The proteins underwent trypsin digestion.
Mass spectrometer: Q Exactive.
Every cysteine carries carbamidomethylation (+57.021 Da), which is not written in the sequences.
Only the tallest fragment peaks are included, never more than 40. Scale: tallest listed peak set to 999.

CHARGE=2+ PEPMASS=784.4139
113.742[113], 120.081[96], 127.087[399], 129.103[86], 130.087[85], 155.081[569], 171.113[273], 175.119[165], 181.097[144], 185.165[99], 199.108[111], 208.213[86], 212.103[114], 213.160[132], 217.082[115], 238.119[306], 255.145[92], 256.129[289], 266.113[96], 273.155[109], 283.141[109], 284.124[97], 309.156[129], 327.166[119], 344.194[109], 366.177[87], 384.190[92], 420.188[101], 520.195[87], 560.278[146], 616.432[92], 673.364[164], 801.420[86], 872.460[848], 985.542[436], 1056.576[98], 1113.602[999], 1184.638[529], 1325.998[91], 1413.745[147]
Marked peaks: 175.119 = y1 | 560.278 = y4 | 673.364 = y5 | 801.420 = y6 | 872.460 = y7 | 985.542 = y8 | 1056.576 = y9 | 1113.602 = y10 | 1184.638 = y11 | 1413.745 = y13 | 155.081 = b2 | 256.129 = b3 | 384.190 = b4 | 238.119 = b3-H2O | 366.177 = b4-H2O | 127.087 = a2 | 171.113 = PT-CO internal | 181.097 = PT-H2O internal | 199.108 = PT internal | 309.156 = PTQ-H2O internal | 327.166 = PTQ internal
Peptide: GPTQAGAIAQLQQER (confident, 99%)
Modifications: none | Monoisotopic mass: 1566.8114 Da | Mass error: +1.2 ppm | Matched intensity: 76% | Bond coverage: 11 of 14 | Measured neutral mass: 1566.813 Da | Residues whose order the peaks leave open: G1-P2, Q12-E14